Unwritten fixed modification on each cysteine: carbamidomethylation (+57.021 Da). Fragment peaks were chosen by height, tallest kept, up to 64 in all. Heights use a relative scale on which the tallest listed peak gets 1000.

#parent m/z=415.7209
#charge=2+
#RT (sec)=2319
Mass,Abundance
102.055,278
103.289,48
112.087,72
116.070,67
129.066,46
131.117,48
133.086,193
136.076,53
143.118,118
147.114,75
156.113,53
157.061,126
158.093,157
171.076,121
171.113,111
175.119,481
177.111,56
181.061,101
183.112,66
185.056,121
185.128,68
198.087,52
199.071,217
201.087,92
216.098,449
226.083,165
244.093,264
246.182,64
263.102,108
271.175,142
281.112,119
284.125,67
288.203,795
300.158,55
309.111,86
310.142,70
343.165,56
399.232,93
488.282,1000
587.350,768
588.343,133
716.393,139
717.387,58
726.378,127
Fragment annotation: 175.119 [y1 +R], 288.203 [y2 +L], 488.282 [y4 +EA], 587.350 [y5 +V], 716.393 [y6 +E], 244.093 [b2 +NE], 343.165 [b3 +V], 158.093 [y1-NH3], 271.175 [y2-NH3], 226.083 [b2-H2O], 216.098 [a2], 185.128 [int. AL], 201.087 [int. EA], 102.055 [immonium E], 112.087 [immonium R-NH3]
Putative IDs:
#1 NEVEALR | 50%
#2 NEVAELR | 30%
The evidence is split between these peptides.
Observed mass: 829.427 Da

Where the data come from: The study covers Vibrio anguillarum and Elsinorevirus NO16. Conditions of this sample: strain: NO16; material: purified virions; extract: S-Trap trypsin digestion; genome: MH730557. The digestion used trypsin. Fragmentation was carried out by HCD, with Orbitrap Exploris 240 as the instrument.